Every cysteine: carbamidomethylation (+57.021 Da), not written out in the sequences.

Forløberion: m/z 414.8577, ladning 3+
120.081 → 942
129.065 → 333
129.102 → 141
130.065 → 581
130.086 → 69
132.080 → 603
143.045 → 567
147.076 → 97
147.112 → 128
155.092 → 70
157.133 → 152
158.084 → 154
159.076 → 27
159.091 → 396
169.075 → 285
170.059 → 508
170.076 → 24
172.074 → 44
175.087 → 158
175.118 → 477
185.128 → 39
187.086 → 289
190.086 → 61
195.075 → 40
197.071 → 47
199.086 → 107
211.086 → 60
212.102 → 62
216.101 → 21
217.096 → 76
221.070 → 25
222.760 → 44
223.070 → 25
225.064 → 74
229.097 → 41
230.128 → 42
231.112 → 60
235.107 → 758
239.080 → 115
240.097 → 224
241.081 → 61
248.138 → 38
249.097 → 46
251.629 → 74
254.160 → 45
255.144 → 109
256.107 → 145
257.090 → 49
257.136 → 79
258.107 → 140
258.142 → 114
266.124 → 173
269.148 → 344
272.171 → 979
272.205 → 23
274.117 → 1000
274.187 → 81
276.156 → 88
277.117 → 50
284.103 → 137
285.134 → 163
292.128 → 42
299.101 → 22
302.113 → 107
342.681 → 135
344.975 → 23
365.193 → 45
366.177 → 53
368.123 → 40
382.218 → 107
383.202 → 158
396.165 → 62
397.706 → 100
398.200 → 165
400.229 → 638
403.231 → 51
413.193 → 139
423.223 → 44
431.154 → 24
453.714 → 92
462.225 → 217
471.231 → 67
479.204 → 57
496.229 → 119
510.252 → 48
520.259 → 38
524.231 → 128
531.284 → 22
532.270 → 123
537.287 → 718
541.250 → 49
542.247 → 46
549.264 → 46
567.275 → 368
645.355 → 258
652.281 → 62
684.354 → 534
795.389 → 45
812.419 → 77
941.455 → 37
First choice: DWEQFHQPR - 99%
PTMs: none
Error: -5.2 ppm
Bonds covered: 7 of 8
Peaks accounted for: 120.081 is Imm-F | 159.091 is Imm-W | 175.118 is y1 | 240.097 is internal EQ-H2O | 254.160 is y2-H2O | 255.144 is y2-NH3 | 257.136 is internal FH-CO | 258.107 is internal EQ | 266.124 is internal HQ | 269.148 is y4^2 | 272.171 is y2 | 274.117 is a2 | 284.103 is b2-H2O | 285.134 is internal FH | 302.113 is b2 | 342.681 is y5^2 | 382.218 is y3-H2O | 383.202 is y3-NH3 | 398.200 is y6-NH3^2 | 400.229 is y3 | 413.193 is internal QFH | 431.154 is b3 | 462.225 is y7-H2O^2 | 471.231 is y7^2 | 520.259 is y4-NH3 | 537.287 is y4 | 541.250 is internal QFHQ | 684.354 is y5 | 795.389 is y6-NH3 | 812.419 is y6 | 941.455 is y7

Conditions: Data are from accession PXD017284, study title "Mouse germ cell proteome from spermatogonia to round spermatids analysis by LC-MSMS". Sample: Mus musculus. Conditions of this sample: material: male germ cells; fraction: fraction 1. Enzyme: trypsin. MS instrument: Q Exactive HF | fragmentation: HCD.